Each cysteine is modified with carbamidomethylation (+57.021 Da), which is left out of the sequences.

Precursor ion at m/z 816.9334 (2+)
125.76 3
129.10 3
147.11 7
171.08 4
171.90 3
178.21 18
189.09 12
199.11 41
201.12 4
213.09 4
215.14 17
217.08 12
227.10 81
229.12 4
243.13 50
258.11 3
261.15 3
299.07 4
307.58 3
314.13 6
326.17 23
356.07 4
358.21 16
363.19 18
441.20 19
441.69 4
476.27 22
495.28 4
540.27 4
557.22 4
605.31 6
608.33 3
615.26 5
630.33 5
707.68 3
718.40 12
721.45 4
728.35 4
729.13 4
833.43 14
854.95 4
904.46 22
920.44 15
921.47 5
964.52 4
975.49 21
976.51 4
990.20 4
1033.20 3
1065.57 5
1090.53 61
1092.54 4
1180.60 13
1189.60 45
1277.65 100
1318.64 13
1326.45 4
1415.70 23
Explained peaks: 147.11 [y1]; 261.15 [y2]; 358.21 [y3]; 721.45 [y6]; 964.52 [y9]; 1065.57 [y10]; 1180.60 [y11]; 1277.65 [y12]; 243.13 [b2]; 129.10 [y1-H2O]; 630.33 [y12-H2O++]; 215.14 [a2]; 314.13 [internal PDT]; 326.17 [internal IPD]; 557.22 [internal PDTGAD]
Hits:
1) LEIPDTGADIIHPNK (99%)
Modified residues: none
Elemental formula: C72H117N19O24
Theoretical neutral mass: 1631.8519 Da
Explained intensity: 32%
Bonds covered: 9 of 14
Source protein: Queuosine 5'-phosphate N-glycosylase/hydrolase (LOC113496448, A0A7E5VT09)
Residues: 45-59
Neutral mass: 1631.852 Da
Order not fixed by the main ion series: L1-E2, G7-D9, I10-H12

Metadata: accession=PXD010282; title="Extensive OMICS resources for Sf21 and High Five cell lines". The study covers Spodoptera frugiperda and Trichoplusia ni. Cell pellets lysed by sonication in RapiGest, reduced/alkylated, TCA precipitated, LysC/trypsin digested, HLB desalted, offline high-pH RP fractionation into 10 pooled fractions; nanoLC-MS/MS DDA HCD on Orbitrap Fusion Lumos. Experimental condition: strain: High Five; material: cells; extract: tryptic peptides, high pH reversed-phase prefractionated; method: MaxQuant Andromeda peak list, HCD FTMS. The proteins had been digested by trypsin. Where isotope peaks gave a fragment's charge, it was converted to its singly charged m/z.